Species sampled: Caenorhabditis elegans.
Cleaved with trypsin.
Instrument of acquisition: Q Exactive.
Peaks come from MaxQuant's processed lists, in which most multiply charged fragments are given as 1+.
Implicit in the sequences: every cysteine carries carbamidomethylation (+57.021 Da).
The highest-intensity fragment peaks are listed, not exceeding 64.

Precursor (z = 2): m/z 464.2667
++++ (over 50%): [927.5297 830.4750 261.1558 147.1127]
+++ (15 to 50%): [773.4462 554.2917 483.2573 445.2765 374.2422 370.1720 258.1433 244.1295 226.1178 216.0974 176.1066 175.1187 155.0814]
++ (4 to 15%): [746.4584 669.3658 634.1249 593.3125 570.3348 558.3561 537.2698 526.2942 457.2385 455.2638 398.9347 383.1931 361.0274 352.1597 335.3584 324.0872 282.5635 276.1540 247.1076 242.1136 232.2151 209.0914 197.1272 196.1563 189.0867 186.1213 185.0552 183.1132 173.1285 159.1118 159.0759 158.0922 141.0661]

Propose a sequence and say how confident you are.
PGSQLAINK
Probability correct: 99%
Close rivals: -

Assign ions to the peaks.
147.1127 -> y_1+ +K, 261.1558 -> y_2+ +N, 374.2422 -> y_3+ +I, 445.2765 -> y_4+ +A, 558.3561 -> y_5+ +L, 773.4462 -> y_7+ +SQ, 830.4750 -> y_8+ +G, 155.0814 -> b_2+ +PG, 242.1136 -> b_3+ +S, 370.1720 -> b_4+ +Q, 483.2573 -> b_5+ +L, 554.2917 -> b_6+ +A, 244.1295 -> y_2-NH3+, 352.1597 -> b_4-H2O+, 537.2698 -> b_6-NH3+, 526.2942 -> a_6+, 455.2638 -> precursor-H2O++, 927.5297 -> precursor+, 216.0974 -> SQ internal